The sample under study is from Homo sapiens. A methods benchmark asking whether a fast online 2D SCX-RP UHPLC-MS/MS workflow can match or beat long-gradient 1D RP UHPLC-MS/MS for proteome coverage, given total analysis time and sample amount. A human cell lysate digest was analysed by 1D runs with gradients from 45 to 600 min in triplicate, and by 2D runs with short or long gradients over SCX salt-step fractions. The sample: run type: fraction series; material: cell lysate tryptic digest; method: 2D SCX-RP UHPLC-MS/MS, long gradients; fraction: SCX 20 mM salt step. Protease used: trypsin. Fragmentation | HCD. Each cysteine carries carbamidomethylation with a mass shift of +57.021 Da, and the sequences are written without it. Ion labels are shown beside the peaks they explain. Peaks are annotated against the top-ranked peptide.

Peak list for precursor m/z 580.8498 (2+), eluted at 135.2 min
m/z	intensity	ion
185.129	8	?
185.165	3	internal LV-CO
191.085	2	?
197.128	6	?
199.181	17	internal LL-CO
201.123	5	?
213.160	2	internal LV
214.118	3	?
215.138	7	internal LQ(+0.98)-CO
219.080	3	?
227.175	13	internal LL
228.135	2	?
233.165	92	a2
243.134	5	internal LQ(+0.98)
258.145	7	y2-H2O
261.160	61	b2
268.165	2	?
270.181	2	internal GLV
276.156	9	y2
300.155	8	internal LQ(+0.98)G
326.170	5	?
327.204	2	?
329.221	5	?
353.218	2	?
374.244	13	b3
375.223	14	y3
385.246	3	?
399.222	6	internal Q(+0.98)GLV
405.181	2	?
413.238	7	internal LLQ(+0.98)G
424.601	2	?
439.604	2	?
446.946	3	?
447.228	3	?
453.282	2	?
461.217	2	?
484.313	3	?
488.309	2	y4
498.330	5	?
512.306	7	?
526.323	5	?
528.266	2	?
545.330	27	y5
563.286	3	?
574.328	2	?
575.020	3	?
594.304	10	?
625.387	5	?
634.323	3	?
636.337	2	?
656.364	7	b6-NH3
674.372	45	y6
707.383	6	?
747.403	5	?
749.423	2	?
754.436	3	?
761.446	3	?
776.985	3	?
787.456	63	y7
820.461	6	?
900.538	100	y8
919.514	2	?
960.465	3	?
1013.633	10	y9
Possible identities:
- FLLLQ(+0.98)GLVEK: near certain
Modifications: deamidation on Q5
Formula: C56H93N11O15
Calculated mass: 1159.6853 Da
Precursor mass error: -0.2 ppm
Bond coverage: 8 of 9
Source protein: U3 small nucleolar RNA-associated protein 15 homolog (UTP15, Q8TED0)
Protein positions: 463-472
Precursor neutral mass: 1159.685 Da
Stretches of unproven order: E9-K10